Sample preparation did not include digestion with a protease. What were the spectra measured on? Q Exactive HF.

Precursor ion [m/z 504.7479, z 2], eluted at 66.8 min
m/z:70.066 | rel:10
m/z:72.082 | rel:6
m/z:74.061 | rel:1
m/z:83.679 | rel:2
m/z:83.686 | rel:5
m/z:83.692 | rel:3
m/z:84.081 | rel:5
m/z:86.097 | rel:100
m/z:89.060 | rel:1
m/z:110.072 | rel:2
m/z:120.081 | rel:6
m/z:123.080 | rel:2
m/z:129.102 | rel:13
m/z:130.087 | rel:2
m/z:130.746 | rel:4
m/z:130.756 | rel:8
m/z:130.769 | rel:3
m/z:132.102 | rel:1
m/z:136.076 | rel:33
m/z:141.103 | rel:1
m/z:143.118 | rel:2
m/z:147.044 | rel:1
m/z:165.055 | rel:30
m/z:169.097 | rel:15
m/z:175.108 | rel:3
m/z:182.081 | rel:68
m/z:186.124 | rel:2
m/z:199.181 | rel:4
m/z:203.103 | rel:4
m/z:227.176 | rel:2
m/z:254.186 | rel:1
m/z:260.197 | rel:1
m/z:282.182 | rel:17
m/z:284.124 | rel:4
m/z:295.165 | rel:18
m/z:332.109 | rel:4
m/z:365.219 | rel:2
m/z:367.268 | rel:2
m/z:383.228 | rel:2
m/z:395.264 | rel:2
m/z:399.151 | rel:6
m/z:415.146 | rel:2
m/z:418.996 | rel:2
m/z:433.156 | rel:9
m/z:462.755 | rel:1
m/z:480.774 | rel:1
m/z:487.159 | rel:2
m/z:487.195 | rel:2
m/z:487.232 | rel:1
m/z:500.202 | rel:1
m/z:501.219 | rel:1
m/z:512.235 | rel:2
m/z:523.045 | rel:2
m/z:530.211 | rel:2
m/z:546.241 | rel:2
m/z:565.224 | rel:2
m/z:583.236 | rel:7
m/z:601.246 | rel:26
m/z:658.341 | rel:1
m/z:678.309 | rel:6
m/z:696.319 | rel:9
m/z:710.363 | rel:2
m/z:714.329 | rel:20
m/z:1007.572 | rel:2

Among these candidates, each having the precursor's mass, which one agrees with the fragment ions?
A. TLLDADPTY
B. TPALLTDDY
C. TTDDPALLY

C

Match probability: 99%
Labelled peaks: 70.066 is immonium P | 74.061 is a1 | 86.097 is immonium L/I | 136.076 is immonium Y | 141.103 is internal PA-CO | 169.097 is internal PA | 175.108 is a2 | 182.081 is y1 | 199.181 is internal LL-CO | 203.103 is b2 | 227.176 is internal LL | 282.182 is internal PAL | 284.124 is internal DPA | 295.165 is y2 | 332.109 is internal TDD | 395.264 is internal PALL | 399.151 is internal DDPA | 415.146 is b4-H2O | 433.156 is b4 | 530.211 is b5 | 583.236 is b6-H2O | 601.246 is b6 | 696.319 is b7-H2O | 714.329 is b7